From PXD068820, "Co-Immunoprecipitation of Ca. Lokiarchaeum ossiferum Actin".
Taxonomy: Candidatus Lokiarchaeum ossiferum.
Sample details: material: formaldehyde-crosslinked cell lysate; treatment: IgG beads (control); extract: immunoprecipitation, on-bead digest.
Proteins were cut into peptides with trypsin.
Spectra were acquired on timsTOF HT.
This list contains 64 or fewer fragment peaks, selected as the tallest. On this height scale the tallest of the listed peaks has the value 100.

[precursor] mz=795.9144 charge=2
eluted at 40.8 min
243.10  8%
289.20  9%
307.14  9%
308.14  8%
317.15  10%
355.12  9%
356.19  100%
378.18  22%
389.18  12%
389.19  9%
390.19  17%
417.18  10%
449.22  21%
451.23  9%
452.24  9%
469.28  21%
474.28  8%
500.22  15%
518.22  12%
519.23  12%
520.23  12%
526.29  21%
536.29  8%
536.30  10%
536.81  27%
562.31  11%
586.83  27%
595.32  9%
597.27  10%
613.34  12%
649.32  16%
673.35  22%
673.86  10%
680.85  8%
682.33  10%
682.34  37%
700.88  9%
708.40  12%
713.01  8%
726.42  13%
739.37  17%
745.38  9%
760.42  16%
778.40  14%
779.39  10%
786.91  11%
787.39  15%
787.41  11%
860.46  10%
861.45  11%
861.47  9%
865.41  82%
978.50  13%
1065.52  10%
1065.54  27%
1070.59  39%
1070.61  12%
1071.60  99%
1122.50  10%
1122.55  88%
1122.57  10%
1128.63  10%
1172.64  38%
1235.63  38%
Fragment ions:
y2: 307.14
y3: 378.18
y4: 449.22
y5: 562.31
y6: 649.32
y8: 865.41
y9: 978.50
y10: 1065.52
y11: 1122.55
y12: 1235.63
y13++: 682.34
y14++: 739.37
b3: 356.19
b4: 469.28
b5: 526.29
b6: 613.34
b7: 726.42
y13-H2O++: 673.35
b4-NH3: 452.24
b6-H2O: 595.32
b7-H2O: 708.40
p-H2O++: 786.91
p-NH3++: 787.39
p-H2O++ isotope: 787.41
Best match: INQIGSISESIAAC[Carbamidomethyl]K
Probability: 99%
Formula: C66H115N19O24S
Share of listed intensity explained: 50%
Bond coverage: 12 of 14
Protein: Enolase (eno, A0ABY6HQ76)
Protein positions: 346-360
Species: Candidatus Lokiarchaeum
Neutral mass: 1589.814 Da
Order not shown by the fragments: S8-E9, C14-K15